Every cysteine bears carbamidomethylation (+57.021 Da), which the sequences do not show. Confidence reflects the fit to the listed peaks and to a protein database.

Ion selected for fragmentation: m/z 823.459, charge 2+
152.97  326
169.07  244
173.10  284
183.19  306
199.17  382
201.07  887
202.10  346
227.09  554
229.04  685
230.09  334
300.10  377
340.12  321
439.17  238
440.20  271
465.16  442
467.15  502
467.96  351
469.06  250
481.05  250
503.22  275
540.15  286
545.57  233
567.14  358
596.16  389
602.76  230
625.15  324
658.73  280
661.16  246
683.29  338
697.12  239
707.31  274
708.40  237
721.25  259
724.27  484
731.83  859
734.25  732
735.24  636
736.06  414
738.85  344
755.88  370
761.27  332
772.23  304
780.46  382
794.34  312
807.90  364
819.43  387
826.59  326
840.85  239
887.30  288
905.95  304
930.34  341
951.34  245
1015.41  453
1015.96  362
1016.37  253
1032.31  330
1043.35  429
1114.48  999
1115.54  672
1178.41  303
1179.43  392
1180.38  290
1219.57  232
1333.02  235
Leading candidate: LILQYQVQPLM[Oxidation]QR - 0.90
Mods: oxidation on M11
Molecular formula: C74H124N20O20S
Cleavages seen: 5 of 12
Species: Trichodesmium erythraeum
Order taken from the database: V7-R13
Fragment assignments: y7 = 887.30; y8 = 1015.41; y9 = 1178.41; b2 = 227.09; b3 = 340.12; a2 = 199.17; a4 = 440.20

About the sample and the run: This one is from Trichodesmium erythraeum IMS101. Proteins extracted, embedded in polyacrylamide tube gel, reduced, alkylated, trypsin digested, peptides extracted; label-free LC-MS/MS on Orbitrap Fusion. The digestion used trypsin. These spectra were measured on Orbitrap Fusion. Fragments were measured at unit resolution, so match them within 0.5 m/z.